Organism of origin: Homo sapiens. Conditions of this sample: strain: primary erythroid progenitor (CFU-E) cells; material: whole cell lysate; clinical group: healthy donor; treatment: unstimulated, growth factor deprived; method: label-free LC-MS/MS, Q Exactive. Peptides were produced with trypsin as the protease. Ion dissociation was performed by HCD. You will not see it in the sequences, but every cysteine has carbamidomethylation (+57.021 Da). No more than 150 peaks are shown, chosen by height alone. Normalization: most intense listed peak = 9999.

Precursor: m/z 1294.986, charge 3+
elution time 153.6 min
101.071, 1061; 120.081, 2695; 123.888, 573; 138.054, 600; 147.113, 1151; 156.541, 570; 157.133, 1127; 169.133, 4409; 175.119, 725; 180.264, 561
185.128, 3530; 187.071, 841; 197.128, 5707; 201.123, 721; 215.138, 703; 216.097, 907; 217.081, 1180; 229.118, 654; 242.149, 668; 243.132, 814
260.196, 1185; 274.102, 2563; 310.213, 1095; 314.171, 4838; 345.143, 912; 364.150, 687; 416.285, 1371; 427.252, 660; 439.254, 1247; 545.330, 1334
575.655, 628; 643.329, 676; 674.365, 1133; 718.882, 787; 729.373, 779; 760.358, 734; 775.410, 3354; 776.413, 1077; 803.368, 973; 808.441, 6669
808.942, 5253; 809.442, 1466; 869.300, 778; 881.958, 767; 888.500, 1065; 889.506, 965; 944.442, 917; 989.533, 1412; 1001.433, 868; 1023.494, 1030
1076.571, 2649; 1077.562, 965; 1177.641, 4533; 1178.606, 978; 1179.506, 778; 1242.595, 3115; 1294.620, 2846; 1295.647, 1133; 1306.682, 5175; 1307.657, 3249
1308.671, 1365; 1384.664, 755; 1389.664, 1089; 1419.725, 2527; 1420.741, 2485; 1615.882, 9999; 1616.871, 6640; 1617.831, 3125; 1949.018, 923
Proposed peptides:
- IAELSEDDQKIFTDLQSEGFPVIETSTLTEEGVIK via the M+1 peak (80%)
- IAELSEDDQKIFTDLQ[+0.9840]SEGFPVIETSTLTEEGVIK (5%)
Species: Homo sapiens
Observed mass: 3881.936 Da (M+1 peak)
Assignments, assuming the first: 147.113: y1; 260.196: y2; 416.285: y4; 545.330: y5; 674.365: y6; 775.410: y7; 888.500: y8; 989.533: y9; 1076.571: y10; 1177.641: y11; 1306.682: y12; 1419.725: y13; 1615.882: y15; 808.441: y15²⁺; 881.958: y16²⁺; 1949.018: y18; 185.128: b2; 314.171: b3; 427.252: b4; 643.329: b6; 1001.433: b9; 1242.595: b11; 1389.664: b12; 803.368: b14²⁺; 1023.494: b18-NH3²⁺; 157.133: a2; 169.133: internal PV-CO; 187.071: internal EG; 197.128: internal PV; 201.123: internal LS; 215.138: internal TL; 216.097: internal QS; 217.081: internal SE; 229.118: internal DL; 242.149: internal LQ; 243.132: internal EL; 274.102: internal SEG; 310.213: internal PVI; 364.150: internal FTD; 439.254: internal PVIE; 101.071: Imm-Q; 120.081: Imm-F; 776.413: y7 iso1; 808.942: y15²⁺ iso1; 809.442: y15²⁺ iso2; 889.506: y8 iso1